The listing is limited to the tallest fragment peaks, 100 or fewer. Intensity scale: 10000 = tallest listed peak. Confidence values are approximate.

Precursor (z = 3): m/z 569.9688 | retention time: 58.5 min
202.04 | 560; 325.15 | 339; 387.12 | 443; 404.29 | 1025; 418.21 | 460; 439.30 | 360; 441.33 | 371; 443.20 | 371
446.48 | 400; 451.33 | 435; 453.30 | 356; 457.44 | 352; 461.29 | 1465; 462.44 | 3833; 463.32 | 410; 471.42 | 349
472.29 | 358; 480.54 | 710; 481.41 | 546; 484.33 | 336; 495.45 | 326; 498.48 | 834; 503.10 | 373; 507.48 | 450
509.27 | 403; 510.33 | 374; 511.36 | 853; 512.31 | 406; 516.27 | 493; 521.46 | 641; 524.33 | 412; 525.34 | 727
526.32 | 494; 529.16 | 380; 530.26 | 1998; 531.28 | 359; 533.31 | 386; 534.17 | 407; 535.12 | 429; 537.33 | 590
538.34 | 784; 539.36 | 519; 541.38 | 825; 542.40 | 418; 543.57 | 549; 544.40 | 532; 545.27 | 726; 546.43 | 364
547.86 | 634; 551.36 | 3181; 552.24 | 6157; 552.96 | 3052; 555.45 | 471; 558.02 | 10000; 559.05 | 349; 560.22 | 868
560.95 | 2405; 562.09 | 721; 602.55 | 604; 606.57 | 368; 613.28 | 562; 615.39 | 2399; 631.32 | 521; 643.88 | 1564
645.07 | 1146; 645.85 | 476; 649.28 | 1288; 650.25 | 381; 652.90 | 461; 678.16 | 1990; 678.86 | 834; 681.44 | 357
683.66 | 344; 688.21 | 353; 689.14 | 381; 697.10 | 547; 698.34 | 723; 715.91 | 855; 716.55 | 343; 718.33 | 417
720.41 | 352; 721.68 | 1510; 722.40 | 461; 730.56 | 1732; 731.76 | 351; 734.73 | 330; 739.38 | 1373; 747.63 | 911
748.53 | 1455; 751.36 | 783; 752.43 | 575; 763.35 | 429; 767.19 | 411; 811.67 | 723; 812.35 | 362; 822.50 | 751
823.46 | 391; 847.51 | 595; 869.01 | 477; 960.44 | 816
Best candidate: VLSDFGVEIVSTGGTAR [90%]
Theoretical neutral mass: 1706.8839 Da
Share of listed intensity explained: 17%
Bonds covered: 6 of 16
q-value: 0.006
Stretches of unproven order: V1-V7, S11-T12, G14-R17
Annotated peaks:
b12-18^2	615.39
b10^2	530.26
b13-18^2	643.88
y5	461.29
y8 or y15^2	748.53
y15-18^2	739.38
y7	649.28
y4	404.29
b9	960.44
b8	847.51
b7	718.33
y7 iso1	650.25

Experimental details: Sample conditions: run type: fraction series; organism: Methanosaeta and Candidatus Velamenicoccus archaeovorus (enrichment culture); material: cells; medium: methanogenic medium with limonene as carbon source; extract: 10 000 S pellet (10kS cells); fraction: gel slice 01. Digestion of the proteins employed trypsin. Peptides were fragmented with CID and the spectra were recorded on LTQ Orbitrap Velos. Expect fragment mass errors of up to 0.5 m/z.